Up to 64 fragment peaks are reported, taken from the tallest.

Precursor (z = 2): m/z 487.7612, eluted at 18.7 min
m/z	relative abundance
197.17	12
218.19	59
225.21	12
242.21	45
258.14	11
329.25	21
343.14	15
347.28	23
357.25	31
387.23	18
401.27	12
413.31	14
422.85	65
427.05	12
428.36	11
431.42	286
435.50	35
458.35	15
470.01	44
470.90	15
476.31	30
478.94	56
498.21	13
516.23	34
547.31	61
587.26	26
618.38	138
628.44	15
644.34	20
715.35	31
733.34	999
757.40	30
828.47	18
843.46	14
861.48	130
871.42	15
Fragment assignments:
m/z 218.19: y_2
m/z 347.28: y_3
m/z 476.31: y_4
m/z 547.31: y_5
m/z 618.38: y_6
m/z 733.34: y_7
m/z 861.48: y_8
m/z 431.42: y_8 2+
m/z 242.21: b_2
m/z 357.25: b_3
m/z 757.40: b_7
m/z 828.47: b_8
m/z 715.35: y_7-H2O
m/z 225.21: b_2-NH3
m/z 478.94: prec-H2O 2+
Best match: LKDAAEEAK
Probability: 0.99
PTMs: none; Formula: C41H71N11O16; Precursor mass error: -0.2 ppm; Explained intensity: 82%; Bonds covered: 8 of 8; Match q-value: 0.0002; Measured neutral mass: 973.508 Da; Stretches of unproven order: none

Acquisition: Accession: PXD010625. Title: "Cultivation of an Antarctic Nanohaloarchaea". Experimental condition: run type: fraction series; organism: Candidatus Nanohaloarchaeum antarcticus with Halorubrum lacusprofundi (enrichment co-culture); material: cells (whole cell protein extract); extract: SDS-PAGE gel slice, in-gel trypsin digest; fraction: gel slice 95-175 kDa. Protease for the digest: trypsin. The instrument used was Orbitrap Fusion Lumos. Fragment tolerance: 0.5 m/z.